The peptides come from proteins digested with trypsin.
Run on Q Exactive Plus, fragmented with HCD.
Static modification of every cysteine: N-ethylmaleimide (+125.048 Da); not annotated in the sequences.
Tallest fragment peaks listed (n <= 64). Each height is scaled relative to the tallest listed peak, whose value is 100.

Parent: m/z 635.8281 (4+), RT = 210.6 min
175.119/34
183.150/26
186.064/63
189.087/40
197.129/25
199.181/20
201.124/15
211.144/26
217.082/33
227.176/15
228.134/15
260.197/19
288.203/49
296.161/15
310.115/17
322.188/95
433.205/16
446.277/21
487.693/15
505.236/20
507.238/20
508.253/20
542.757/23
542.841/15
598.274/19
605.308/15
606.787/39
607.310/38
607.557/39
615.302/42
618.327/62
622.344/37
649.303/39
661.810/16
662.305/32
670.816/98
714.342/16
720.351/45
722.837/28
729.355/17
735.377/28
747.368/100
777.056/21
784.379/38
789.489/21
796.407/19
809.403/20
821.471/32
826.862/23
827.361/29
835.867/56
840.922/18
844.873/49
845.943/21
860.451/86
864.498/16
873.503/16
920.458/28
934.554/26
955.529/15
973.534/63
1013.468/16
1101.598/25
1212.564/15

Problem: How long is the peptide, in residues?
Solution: Peptide length = 22 residues.

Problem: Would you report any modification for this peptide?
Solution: No modifications to list.

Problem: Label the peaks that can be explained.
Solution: {"y2+": 260.197, "y3+": 446.277, "y5+": 618.327, "y6+": 747.368, "y7+": 860.451, "y8+": 973.534, "y9+": 1101.598, "b3+": 310.115, "b9+": 1013.468, "b9++": 507.238, "b10++": 542.757, "b11+": 1212.564, "b11++": 606.787, "b12++": 670.816, "b13++": 720.351, "b14++": 784.379, "b15++": 840.922, "y6-H2O+": 729.355, "y8-H2O+": 955.529, "b11-NH3++": 598.274, "b12-H2O++": 661.810, "b12-NH3++": 662.305}

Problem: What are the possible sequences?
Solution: GDHFAKDEIAQQVQLLEGDWLK - high, 99%

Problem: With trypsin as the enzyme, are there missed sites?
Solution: 1, on the C-terminal side of K6.

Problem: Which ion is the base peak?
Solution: The ion at m/z 747.368 is y6+, corresponding to the last 6 residues (EGDWLK), charge 1+.

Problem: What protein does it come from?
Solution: Karst, isoform E (kst, A8JNJ6), residues 2897 to 2918.